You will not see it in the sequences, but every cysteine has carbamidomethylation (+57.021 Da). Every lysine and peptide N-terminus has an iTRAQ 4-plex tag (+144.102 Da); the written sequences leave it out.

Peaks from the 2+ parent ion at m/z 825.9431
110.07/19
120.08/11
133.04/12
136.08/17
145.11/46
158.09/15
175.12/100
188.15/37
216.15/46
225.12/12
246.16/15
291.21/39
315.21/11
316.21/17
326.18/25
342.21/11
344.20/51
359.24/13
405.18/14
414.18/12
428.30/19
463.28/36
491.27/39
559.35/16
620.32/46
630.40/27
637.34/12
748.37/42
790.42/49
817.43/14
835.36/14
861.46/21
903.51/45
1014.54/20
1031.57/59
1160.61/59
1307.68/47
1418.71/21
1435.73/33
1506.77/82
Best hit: AQFEQLCASLLAR - 99%
Elemental formula: C69[13C]3H119N20[15N]O21S
Monoisotopic mass: 1649.8681 Da
Share of listed intensity explained: 79%
Backbone bonds with an ion: 11 of 12
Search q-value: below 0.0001
Protein match: Heat shock 70 kDa protein 4L (Hspa4l, P48722)
Position in protein: 304-316
Taxon: Mus musculus
Residues the ladder does not order: S9-L10
Ions assigned: 120.08 -> Imm-F; 133.04 -> Imm-C(cam); 145.11 -> cleaved tag; 158.09 -> y1-NH3; 175.12 -> y1; 188.15 -> a1; 216.15 -> b1; 246.16 -> y2; 316.21 -> a2; 342.21 -> y3-NH3; 344.20 -> b2; 359.24 -> y3; 405.18 -> internal-QFE; 463.28 -> a3; 491.27 -> b3; 559.35 -> y5; 620.32 -> b4; 630.40 -> y6; 748.37 -> b5; 790.42 -> y7; 817.43 -> p-NH3²⁺; 861.46 -> b6; 903.51 -> y8; 1014.54 -> y9-NH3; 1031.57 -> y9; 1160.61 -> y10; 1307.68 -> y11; 1418.71 -> y12-NH3; 1435.73 -> y12

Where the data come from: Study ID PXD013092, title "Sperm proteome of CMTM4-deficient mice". Sample origin: Mus musculus. Recorded for this sample: material: sperm; itraq mix: Cmtm4 knockout and wild type. The proteins were cleaved with trypsin. Acquired on Q Exactive.